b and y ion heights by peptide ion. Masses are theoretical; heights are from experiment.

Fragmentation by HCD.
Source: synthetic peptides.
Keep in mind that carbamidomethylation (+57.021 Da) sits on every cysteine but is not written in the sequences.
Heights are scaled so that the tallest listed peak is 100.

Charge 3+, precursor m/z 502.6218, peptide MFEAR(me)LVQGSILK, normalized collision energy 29
147.11;9% "y1"
260.20;9% "y2"
279.12;7% "b2"
325.16;2% "b5++"
514.33;1% "y9++"
517.33;5% "y5"
549.85;22% "y10++"
614.37;86% "y11++"
645.39;6% "y6"
687.91;100% "y12++"
744.46;2% "y7"
762.40;3% "b6"

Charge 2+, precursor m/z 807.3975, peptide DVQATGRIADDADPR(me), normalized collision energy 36
189.13;11% "y1"
286.19;100% "y2"
343.16;2% "b3"
414.20;1% "b4"
728.37;2% "b7"
912.49;2% "b9"
1027.52;9% "b10"
1142.54;9% "b11"
1213.58;6% "b12"
1328.61;39% "b13"

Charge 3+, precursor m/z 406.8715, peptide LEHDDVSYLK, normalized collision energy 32
147.11;100% "y1"
243.13;5% "b2"
248.11;7% "b4++"
255.65;3% "y4++"
260.20;88% "y2"
305.63;33% "b5++"
355.16;3% "b6++"
380.19;15% "b3"
423.26;31% "y3"
488.74;8% "y8++"
495.22;15% "b4"
510.29;64% "y4"
609.36;7% "y5"
610.25;76% "b5"
709.32;11% "b6"
724.39;5% "y6"
796.35;4% "b7"
839.41;10% "y7"

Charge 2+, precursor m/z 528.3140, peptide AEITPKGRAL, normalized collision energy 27
201.09;22% "b2"
314.17;22% "b3"
321.21;22% "y6++"
371.73;33% "y7++"
415.22;22% "b4"
428.27;44% "y8++"
641.41;100% "y6"
742.46;33% "y7"
855.54;11% "y8"

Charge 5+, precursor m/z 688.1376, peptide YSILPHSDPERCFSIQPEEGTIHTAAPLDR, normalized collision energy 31
175.12;34% "y1"
251.10;31% "b2"
290.15;3% "y2"
356.19;3% "b6++"
364.19;7% "b3"
440.74;24% "y8++"
477.27;4% "b4"
497.28;4% "y9++"
500.28;26% "y4"
502.92;17% "y14+++"
571.32;22% "y5"
576.31;14% "y11++"
640.83;19% "y12++"
642.36;41% "y6"
705.35;10% "y13++"
728.34;24% "b12++"
743.40;61% "y7"
753.88;100% "y14++"
798.41;3% "b7"
801.87;7% "b13++"
817.91;4% "y15++"
842.08;17% "y22+++"
845.39;26% "b14++"
880.46;45% "y8"
901.93;10% "b15++"
909.43;15% "y24+++"
913.44;6% "b8"
955.12;4% "y25+++"
956.12;4% "b25+++"
965.96;6% "b16++"
987.47;16% "y26+++"
993.55;7% "y9"
1094.60;3% "y10"
1151.62;5% "y11"
1262.62;3% "y22++"
1280.66;5% "y12"
1455.67;6% "b12"
1506.75;5% "y14"

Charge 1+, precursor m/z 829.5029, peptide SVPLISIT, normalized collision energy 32
187.11;5% "b2"
233.15;8% "y2"
284.16;84% "b3"
397.24;100% "b4"
597.36;58% "b6"
710.44;11% "b7"

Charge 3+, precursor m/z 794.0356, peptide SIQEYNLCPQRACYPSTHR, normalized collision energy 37
175.12;100% "y1"
201.12;33% "b2"
312.18;13% "y2"
329.18;24% "b3"
458.22;13% "b4"
597.31;48% "y5"
638.30;15% "y10++"
686.83;74% "y11++"
760.37;20% "y6"
766.85;49% "y12++"
823.39;40% "y13++"
880.41;49% "y14++"
920.40;19% "y7"
961.94;86% "y15++"
991.44;38% "y8"
1026.46;69% "y16++"
1090.49;49% "y17++"

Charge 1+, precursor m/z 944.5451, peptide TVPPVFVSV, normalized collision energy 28
641.37;5% "b6"
647.38;2% "y6"
740.43;6% "b7"
744.43;100% "y7"

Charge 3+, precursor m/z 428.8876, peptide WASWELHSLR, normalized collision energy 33
175.12;25% "y1"
256.65;36% "y4++"
258.12;7% "b2"
288.20;11% "y2"
313.19;21% "y5++"
345.16;6% "b3"
375.24;76% "y3"
377.71;8% "y6++"
470.75;20% "y7++"
512.29;100% "y4"
514.27;23% "y8++"
549.79;13% "y9++"
625.38;73% "y5"
754.42;75% "y6"
940.50;12% "y7"
1027.53;3% "y8"